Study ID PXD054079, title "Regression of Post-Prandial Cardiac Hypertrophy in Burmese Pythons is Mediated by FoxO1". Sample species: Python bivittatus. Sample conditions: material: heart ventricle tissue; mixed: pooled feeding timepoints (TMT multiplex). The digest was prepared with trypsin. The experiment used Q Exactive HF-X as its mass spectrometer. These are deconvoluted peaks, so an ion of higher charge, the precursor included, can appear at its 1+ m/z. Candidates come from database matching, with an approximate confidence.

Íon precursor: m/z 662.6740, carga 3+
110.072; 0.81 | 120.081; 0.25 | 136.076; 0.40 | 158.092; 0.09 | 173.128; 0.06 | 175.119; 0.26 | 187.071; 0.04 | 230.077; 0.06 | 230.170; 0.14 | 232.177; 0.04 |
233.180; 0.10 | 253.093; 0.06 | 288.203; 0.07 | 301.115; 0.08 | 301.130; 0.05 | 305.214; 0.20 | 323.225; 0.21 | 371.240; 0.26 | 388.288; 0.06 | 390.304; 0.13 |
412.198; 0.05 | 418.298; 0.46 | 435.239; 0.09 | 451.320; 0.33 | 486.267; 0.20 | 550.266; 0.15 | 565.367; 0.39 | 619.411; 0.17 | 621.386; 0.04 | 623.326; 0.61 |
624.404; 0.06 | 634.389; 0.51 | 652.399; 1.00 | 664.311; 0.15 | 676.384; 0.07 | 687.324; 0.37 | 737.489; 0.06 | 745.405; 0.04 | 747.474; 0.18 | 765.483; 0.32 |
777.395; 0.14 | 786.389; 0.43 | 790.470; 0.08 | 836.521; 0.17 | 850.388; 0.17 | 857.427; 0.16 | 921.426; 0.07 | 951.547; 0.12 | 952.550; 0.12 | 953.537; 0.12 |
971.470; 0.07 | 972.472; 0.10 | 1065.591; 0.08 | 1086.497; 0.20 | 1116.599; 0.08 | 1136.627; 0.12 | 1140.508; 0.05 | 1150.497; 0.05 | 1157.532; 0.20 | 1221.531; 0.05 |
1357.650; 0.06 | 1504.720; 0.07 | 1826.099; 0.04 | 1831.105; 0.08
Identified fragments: 652.399 -> b3, 110.072 -> imm H, 623.326 -> y5-CH4SO, 634.389 -> b3-H2O, 418.298 -> b1, 786.389 -> y6-CH4SO, 136.076 -> imm Y, 565.367 -> b2, 687.324 -> y5, 765.483 -> b4, 175.119 -> y1, 371.240 -> y3-CH4SO, 120.081 -> imm F, 1157.532 -> y10-CH4SO, 486.267 -> y4-CH4SO, 1086.497 -> y9-CH4SO, 305.214 -> tag ion, 747.474 -> b4-H2O, 850.388 -> y6, 836.521 -> b5, 857.427 -> y7-CH4SO, 550.266 -> y4, 390.304 -> a1, 1136.627 -> b8, 952.550 -> b6 isotope, 951.547 -> b6, 435.239 -> y3, 158.092 -> y1-NH3, 301.115 -> internal ADN, 1065.591 -> b7, 288.203 -> y2, 921.426 -> y7, 1504.720 -> y13-CH4SO, 971.470 -> y8-CH4SO, 737.489 -> a4, 230.077 -> internal DN, 624.404 -> a3, 253.093 -> internal HD, 1357.650 -> y12-CH4SO, 1150.497 -> y9, 301.130 -> internal YH, 1221.531 -> y10, 187.071 -> internal AD
Candidate: (tmtpro)-IFSIADNAYHDM(ox)LR
Conf.: confident
Mods: a TMTpro tag on the N-terminus and oxidation on M12; Formula: C82[13C]7H137N21[15N]2O26S; Matched intensity: 81%; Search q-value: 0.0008; Protein match: Myosin heavy chain, cardiac muscle isoform isoform X3 (LOC103050634, A0A9F2QWV4); Protein's organism: Python bivittatus; Measured neutral mass: 1985.000 Da; Termini: one end was not made by the enzyme; Stretches of unproven order: none